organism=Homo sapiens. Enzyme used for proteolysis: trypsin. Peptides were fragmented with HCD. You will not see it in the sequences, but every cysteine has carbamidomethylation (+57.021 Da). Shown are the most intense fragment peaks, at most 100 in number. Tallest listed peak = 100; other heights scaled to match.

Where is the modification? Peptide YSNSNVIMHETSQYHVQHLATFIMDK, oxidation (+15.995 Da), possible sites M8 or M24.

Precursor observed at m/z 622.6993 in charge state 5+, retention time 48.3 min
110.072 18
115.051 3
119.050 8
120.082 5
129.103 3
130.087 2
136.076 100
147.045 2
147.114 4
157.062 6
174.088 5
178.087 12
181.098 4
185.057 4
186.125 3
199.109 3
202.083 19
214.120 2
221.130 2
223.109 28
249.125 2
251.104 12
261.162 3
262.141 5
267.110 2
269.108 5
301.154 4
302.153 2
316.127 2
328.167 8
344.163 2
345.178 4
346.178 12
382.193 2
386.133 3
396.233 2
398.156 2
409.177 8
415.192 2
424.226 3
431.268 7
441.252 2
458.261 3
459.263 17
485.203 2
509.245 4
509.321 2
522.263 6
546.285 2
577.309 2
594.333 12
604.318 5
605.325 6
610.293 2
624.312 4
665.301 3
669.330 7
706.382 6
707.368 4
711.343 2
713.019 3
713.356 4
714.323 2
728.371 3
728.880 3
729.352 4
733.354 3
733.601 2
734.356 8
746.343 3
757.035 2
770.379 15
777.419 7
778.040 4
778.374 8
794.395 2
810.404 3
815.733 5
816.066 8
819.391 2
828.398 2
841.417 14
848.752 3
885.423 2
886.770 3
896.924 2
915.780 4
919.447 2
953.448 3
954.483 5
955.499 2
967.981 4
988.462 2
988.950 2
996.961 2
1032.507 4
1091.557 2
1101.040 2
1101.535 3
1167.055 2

The modified site is M24, giving YSNSNVIMHETSQYHVQHLATFIM[Oxidation]DK. M24 fits y18+++ at 734.356, y6 at 770.379 and y7 at 841.417; the alternative, M8, fails to.

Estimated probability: 0.99
Peak labels: [(136.076, "imm. Y"), (223.109, "a2"), (202.083, "internal-SN"), (110.072, "imm. H"), (770.379, "y6"), (841.417, "y7"), (251.104, "b2"), (816.066, "y20+++ 13C"), (778.374, "b7"), (734.356, "y18+++"), (409.177, "y3"), (777.419, "y7-CH4SO"), (669.330, "y5"), (522.263, "y4"), (706.382, "y6-CH4SO"), (269.108, "internal-MH"), (120.082, "imm. F"), (815.733, "y20+++"), (262.141, "y2"), (174.088, "internal-SN-CO"), (778.040, "y19+++"), (345.178, "y3-CH4SO"), (301.154, "internal-SNV"), (509.245, "internal-TFIM[Oxidation]"), (915.780, "y23+++"), (967.981, "y16++"), (1032.507, "y17++"), (147.114, "y1"), (1101.535, "y18++ 13C"), (728.880, "y12++ 13C"), (728.371, "y12++"), (261.162, "internal-FI"), (886.770, "y22+++"), (129.103, "y1-H2O"), (848.752, "y21+++"), (186.125, "internal-NV-CO"), (458.261, "y4-CH4SO"), (1091.557, "y9"), (267.110, "internal-HE"), (382.193, "internal-IMH"), (214.120, "internal-NV"), (415.192, "internal-NSNV"), (1101.040, "y18++"), (316.127, "internal-NSN"), (130.087, "y1-NH3"), (221.130, "internal-TF-CO"), (546.285, "y9++"), (249.125, "internal-TF"), (988.462, "b25+++")]